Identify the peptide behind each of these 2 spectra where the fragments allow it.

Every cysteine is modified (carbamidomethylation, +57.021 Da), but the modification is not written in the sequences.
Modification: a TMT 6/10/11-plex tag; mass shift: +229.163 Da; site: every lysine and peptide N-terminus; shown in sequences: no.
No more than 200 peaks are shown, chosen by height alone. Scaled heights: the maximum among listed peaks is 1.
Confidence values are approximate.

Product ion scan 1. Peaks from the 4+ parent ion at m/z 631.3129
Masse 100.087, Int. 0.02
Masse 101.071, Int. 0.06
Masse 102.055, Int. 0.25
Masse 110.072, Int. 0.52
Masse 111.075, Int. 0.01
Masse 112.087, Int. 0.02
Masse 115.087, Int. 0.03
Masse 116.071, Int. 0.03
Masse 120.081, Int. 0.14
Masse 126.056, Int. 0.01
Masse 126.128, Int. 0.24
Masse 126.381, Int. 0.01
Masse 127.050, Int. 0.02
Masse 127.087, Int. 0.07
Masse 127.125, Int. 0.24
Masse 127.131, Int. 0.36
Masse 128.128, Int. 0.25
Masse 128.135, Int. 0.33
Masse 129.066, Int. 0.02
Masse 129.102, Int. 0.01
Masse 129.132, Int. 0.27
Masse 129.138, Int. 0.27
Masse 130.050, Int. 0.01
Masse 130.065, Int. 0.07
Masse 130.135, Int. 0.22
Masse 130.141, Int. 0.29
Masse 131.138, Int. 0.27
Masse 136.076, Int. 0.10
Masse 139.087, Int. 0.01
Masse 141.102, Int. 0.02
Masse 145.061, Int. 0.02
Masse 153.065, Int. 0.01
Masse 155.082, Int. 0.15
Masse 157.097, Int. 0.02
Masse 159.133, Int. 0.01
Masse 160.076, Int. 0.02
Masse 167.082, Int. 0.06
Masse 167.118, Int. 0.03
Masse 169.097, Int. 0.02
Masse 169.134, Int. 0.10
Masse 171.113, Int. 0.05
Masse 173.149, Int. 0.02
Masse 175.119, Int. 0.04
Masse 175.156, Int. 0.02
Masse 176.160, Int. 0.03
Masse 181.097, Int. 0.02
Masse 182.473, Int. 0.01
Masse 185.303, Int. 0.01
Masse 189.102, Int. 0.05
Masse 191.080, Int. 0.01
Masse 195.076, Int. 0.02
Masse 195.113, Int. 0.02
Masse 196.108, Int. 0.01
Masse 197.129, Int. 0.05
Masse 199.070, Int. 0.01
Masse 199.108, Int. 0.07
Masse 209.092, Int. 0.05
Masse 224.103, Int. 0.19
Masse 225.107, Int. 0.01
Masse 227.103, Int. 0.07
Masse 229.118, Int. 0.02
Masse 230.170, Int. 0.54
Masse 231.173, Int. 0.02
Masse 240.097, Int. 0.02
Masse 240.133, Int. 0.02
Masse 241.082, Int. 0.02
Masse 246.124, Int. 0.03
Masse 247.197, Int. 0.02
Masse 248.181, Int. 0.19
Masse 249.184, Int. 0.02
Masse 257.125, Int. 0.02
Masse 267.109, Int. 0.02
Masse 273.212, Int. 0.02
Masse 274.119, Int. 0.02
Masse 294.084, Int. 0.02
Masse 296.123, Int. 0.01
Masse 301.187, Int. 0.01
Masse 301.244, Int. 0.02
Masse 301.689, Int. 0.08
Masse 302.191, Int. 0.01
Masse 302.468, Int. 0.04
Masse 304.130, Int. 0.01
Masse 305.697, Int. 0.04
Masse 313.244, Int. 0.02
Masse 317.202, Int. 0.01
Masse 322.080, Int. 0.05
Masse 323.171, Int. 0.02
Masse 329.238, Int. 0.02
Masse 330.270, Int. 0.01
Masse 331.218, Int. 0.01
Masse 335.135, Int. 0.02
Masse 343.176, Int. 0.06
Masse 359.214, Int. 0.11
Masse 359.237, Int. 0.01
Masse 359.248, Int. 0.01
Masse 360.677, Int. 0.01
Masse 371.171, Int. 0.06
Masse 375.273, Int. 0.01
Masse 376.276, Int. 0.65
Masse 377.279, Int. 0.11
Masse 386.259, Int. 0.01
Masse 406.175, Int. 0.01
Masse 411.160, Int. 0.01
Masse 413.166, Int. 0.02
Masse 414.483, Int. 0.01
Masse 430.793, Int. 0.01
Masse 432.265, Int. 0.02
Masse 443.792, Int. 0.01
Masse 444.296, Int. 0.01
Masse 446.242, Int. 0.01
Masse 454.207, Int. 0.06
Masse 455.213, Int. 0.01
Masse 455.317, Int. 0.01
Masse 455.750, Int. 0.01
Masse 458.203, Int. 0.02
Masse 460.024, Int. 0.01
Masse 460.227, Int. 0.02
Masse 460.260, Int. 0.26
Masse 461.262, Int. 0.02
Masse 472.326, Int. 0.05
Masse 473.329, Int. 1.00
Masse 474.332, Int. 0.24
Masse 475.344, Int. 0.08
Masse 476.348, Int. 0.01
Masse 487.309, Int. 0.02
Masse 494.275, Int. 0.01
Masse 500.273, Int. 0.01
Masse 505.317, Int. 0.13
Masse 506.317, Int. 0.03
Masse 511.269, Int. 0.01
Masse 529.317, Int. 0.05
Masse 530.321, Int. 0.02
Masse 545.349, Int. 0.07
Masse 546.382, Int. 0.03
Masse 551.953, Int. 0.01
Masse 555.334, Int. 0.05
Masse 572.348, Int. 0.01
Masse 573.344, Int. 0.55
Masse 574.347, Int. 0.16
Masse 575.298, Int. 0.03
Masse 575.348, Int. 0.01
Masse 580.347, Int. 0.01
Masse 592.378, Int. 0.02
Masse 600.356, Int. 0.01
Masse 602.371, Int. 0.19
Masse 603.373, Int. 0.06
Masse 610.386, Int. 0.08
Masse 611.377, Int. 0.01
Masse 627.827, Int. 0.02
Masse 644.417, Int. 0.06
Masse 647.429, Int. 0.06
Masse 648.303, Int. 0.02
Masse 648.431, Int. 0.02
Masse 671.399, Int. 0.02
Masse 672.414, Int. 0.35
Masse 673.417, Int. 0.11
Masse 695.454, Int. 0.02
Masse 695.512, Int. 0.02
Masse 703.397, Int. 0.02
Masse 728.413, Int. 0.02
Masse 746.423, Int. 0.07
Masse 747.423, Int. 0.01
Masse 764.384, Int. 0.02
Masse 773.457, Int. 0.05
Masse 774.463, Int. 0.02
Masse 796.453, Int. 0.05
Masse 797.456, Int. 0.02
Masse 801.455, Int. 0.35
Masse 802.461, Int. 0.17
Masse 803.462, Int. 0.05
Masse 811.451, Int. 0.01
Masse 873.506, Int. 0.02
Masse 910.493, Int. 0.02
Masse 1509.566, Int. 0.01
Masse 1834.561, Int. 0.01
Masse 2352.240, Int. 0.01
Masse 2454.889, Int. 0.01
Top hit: ETLVEPGS[+79.9663]FSQQNGEHPK
Probability correct: 55%
Alternatives: ETLVEPGSFS[+79.9663]QQNGEHPK (45%)
From protein: Semaphorin-4D (SEMA4D, Q92854)
Peak labels, taking the likeliest candidate:
  101.071 imm(Q)
  102.055 imm(E)
  110.072 imm(H)
  111.075 imm(H) isotope
  120.081 imm(F)
  126.128 reporter
  127.087 PG-CO internal
  127.125 reporter
  127.131 reporter
  128.128 reporter
  128.135 reporter
  129.132 reporter
  129.138 reporter
  130.135 reporter
  130.141 reporter
  131.138 reporter
  155.082 PG internal
  199.108 EP-CO internal
  209.092 EP-H2O internal
  227.103 EP internal
  229.118 VE internal
  230.170 whole tag
  231.173 whole tag isotope
  257.125 QQ internal
  267.109 EH internal
  305.697 y3^2+
  322.080 PGS[+79.9663] internal
  331.218 a1
  359.214 b1
  359.248 y1-NH3
  371.171 QQN internal
  376.276 y1
  377.279 y1 isotope
  432.265 a2
  455.317 y2-H2O
  455.750 y6^2+
  458.203 SQQN internal
  460.260 b2
  461.262 b2 isotope
  473.329 y2
  474.332 y2 isotope
  511.269 y7-NH3^2+
  545.349 a3
  555.334 b3-H2O
  573.344 b3
  574.347 b3 isotope
  575.298 y8-NH3^2+
  575.348 b3 2nd isotope
  592.378 y3-H2O
  610.386 y3
  644.417 a4
  672.414 b4
  673.417 b4 isotope
  773.457 a5
  774.463 a5 isotope
  796.453 y5
  797.456 y5 isotope
  801.455 b5
  802.461 b5 isotope
  803.462 b5 2nd isotope
  910.493 y6

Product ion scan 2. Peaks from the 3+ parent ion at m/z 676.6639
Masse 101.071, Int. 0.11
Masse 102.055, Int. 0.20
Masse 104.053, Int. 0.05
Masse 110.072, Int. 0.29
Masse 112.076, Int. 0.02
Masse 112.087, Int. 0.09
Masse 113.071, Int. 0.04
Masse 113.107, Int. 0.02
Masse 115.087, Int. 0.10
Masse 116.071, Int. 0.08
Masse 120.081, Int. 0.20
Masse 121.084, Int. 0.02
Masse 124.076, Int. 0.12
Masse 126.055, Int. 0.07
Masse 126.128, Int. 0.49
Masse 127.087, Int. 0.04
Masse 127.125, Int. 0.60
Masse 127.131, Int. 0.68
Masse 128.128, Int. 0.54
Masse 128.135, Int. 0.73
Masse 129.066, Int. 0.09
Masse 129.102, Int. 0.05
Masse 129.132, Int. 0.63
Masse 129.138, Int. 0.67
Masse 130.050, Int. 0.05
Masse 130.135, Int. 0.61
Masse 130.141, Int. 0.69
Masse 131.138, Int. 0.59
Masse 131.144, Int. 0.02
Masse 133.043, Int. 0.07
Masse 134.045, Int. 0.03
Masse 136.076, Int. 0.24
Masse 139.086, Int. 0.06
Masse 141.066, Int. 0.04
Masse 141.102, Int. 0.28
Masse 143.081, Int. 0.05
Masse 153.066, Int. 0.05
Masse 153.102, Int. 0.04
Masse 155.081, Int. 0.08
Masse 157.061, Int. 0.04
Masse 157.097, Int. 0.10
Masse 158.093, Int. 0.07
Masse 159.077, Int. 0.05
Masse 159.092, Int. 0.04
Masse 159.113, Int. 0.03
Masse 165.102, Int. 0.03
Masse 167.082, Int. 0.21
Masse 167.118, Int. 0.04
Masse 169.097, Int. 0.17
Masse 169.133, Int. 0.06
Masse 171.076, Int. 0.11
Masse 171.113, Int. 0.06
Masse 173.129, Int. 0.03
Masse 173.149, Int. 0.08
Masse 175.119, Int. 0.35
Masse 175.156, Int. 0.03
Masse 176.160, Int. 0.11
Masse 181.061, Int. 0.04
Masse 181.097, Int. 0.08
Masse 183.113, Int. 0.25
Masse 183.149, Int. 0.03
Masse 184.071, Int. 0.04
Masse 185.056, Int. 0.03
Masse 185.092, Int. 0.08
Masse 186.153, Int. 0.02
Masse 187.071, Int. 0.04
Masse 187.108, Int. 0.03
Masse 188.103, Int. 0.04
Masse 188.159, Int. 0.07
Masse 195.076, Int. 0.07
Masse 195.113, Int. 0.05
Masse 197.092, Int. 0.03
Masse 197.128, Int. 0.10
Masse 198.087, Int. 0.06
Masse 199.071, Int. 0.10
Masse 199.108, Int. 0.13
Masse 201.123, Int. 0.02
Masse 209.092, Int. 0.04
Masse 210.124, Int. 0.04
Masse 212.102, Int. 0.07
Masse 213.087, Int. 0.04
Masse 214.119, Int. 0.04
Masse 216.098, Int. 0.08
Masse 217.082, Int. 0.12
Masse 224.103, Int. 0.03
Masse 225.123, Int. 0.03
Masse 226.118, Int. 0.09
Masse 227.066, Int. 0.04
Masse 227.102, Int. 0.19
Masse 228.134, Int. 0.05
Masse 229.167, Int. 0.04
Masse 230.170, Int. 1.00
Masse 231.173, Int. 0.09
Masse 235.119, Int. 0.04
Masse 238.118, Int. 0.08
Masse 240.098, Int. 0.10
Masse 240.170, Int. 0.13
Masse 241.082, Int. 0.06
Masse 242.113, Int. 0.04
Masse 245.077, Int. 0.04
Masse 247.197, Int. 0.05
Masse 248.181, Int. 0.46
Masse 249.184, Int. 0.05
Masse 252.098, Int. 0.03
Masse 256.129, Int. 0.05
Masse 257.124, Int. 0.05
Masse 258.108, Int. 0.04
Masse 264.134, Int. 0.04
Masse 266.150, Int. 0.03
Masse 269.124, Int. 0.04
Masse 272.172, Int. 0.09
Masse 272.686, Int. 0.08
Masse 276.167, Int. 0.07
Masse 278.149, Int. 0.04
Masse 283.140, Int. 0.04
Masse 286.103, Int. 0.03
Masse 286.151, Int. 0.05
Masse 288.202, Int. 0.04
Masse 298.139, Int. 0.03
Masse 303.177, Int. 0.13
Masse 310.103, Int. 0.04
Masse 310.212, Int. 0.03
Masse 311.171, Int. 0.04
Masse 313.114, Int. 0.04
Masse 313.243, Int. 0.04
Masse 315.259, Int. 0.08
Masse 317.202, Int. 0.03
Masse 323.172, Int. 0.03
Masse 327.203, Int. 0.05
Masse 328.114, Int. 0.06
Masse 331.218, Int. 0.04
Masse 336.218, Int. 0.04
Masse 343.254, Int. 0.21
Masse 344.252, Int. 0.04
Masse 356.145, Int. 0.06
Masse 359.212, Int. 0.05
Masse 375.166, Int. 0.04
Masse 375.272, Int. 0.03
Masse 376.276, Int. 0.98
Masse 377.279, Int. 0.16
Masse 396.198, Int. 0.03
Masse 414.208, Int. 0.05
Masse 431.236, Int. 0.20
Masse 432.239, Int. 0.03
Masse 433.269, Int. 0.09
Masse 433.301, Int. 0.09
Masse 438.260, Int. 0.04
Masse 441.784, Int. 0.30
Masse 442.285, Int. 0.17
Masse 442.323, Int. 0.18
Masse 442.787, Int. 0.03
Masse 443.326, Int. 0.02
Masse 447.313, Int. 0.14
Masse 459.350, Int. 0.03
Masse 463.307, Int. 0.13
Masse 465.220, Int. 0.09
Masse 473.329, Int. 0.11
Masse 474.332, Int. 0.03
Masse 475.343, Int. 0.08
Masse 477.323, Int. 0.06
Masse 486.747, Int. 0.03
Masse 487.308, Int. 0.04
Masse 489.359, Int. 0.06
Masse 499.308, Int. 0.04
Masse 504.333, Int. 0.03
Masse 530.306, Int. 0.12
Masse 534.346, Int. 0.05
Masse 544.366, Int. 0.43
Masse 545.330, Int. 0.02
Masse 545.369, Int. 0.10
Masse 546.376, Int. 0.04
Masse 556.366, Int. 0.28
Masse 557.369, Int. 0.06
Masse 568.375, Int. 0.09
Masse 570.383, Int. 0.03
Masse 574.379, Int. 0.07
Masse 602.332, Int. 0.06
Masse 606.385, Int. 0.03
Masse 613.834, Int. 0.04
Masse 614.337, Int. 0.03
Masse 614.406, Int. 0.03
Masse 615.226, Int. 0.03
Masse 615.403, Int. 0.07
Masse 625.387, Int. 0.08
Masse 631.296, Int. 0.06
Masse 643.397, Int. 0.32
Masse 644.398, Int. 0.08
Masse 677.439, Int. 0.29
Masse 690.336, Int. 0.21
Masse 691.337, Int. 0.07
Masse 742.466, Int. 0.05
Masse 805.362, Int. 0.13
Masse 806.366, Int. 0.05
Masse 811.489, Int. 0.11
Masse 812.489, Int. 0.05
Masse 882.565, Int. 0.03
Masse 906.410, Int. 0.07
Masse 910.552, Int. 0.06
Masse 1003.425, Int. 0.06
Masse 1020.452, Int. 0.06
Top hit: LVNSVS[+79.9663]VNTDCVQQR
Probability correct: 98%
Alternatives: none found
Calculated monoisotopic mass: 2026.9710 Da
Error: -0.6 ppm
Bonds covered: 13 of 14
From protein: NEDD4-binding protein 2 (N4BP2, Q86UW6)
Order taken from the database: S6-V7
Peak labels:
  101.071 imm(Q)
  112.087 imm(R-NH3)
  126.128 reporter
  127.125 reporter
  127.131 reporter
  128.128 reporter
  128.135 reporter
  129.132 reporter
  129.138 reporter
  130.135 reporter
  130.141 reporter
  131.138 reporter
  131.144 reporter
  133.043 imm(C(cam))
  158.093 y1-NH3
  175.119 y1
  230.170 whole tag
  231.173 whole tag isotope
  286.151 y2-NH3
  303.177 y2
  315.259 a1
  343.254 b1
  344.252 b1 isotope
  414.208 y3-NH3
  431.236 y3
  432.239 y3 isotope
  442.323 b2
  443.326 b2 isotope
  530.306 y4
  556.366 b3
  557.369 b3 isotope
  615.403 a4
  625.387 b4-H2O
  643.397 b4
  644.398 b4 isotope
  690.336 y5
  691.337 y5 isotope
  742.466 b5
  805.362 y6
  806.366 y6 isotope
  811.489 b6-H3PO4
  812.489 b6-H3PO4 isotope
  906.410 y7
  910.552 b7-H3PO4
  1003.425 y8-NH3
  1020.452 y8

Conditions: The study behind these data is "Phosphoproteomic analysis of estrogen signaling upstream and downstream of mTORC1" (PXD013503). The sample derives from Homo sapiens. Acquisition instrument: Q Exactive.